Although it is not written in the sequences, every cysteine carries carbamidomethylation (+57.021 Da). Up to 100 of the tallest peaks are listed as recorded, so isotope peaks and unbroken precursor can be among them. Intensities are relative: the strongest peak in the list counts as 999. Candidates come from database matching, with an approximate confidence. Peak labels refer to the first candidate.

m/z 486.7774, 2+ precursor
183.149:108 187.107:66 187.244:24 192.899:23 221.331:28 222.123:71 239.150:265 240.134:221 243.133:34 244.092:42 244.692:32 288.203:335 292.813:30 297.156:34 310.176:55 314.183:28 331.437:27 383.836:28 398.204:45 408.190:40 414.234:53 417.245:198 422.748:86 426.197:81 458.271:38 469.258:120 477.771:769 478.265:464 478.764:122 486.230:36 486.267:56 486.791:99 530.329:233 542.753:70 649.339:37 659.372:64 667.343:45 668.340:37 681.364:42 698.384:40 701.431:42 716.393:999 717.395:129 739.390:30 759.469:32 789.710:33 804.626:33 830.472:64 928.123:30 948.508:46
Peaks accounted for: [(716.393, "y6"), (477.771, "p-H2O²⁺"), (478.265, "p-NH3²⁺"), (288.203, "y2"), (239.150, "b2-H2O"), (530.329, "y4"), (240.134, "b2-NH3"), (417.245, "y3"), (717.395, "y6 13C"), (478.764, "p-NH3²⁺ 13C"), (422.748, "y7²⁺"), (426.197, "b4-NH3"), (659.372, "y5"), (414.234, "y7-NH3²⁺"), (667.343, "b6-H2O"), (698.384, "y6-H2O"), (668.340, "b6-H2O 13C"), (243.133, "internal EI"), (297.156, "b3-NH3"), (314.183, "b3")]
Leading candidate: QKGEIELR (confident)
PTMs: none
Theoretical neutral mass: 971.5400 Da
Explained intensity: 75%
Bond coverage: 6 of 7

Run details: The analysed material came from Thermochaetoides thermophila. Mitochondrial complex I was purified from the thermophilic fungus Chaetomium thermophilum for a cryo-EM structure study. A single proteomic run checks the protein composition of the purified complex. Experimental condition: material: purified mitochondrial complex I. Protein cleavage by trypsin. The fragmentation method was HCD, and the measurements were made on Orbitrap Fusion Lumos.